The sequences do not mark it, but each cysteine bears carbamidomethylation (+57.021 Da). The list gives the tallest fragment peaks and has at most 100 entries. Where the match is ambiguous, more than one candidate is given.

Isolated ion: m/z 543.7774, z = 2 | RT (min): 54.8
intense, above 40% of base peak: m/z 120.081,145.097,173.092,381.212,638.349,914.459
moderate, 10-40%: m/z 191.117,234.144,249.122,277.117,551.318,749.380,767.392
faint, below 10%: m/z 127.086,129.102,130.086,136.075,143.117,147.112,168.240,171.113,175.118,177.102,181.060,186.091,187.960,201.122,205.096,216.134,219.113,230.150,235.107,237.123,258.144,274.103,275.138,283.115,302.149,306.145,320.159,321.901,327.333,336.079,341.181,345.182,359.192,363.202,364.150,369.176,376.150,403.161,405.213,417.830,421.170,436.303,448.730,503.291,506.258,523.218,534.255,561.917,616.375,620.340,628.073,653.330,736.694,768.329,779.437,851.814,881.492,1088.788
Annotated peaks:
147.112	y(1)
234.144	y(2)
381.212	y(3)
551.318	y(5)
638.349	y(6)
767.392	y(7)
914.459	y(8)
173.092	b(2)
320.159	b(3)
129.102	y(1)-18
130.086	y(1)-17
216.134	y(2)-18
363.202	y(3)-18
620.340	y(6)-18
749.380	y(7)-18
448.730	y(8)-18^2+
302.149	b(3)-18
145.097	a(2)
143.117	internal-GI-28
171.113	internal-GI
191.117	internal-AF-28
219.113	internal-AF
235.107	internal-FS
249.122	internal-FE-28
258.144	internal-SGI
274.103	internal-ESG
277.117	internal-FE
364.150	internal-FES
405.213	internal-SGIF
421.170	internal-FESG
120.081	immonium F
Candidates, best first: {"TAFESGIFSK": "99%"}
Modifications: none
Elemental formula: C50H75N11O16
Calculated mass: 1085.5393 Da
Matched intensity: 86%
Bond coverage: 7 of 9
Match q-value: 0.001
Cleavage: one end was not made by the enzyme
Residues whose order the peaks leave open: T1-A2, G6-I7

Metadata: Taxon: Saccharomyces cerevisiae. Sample conditions: strain: BY4742 derivative; material: purified oligosaccharyltransferase complex; genotype: OST3 complex only (ost6 deletion, OST3 overexpression, OST4-1D4 tag); extract: tryptic peptides, EndoH deglycosylated. For digestion, trypsin was used. Instrument: Q Exactive (fragmentation by HCD).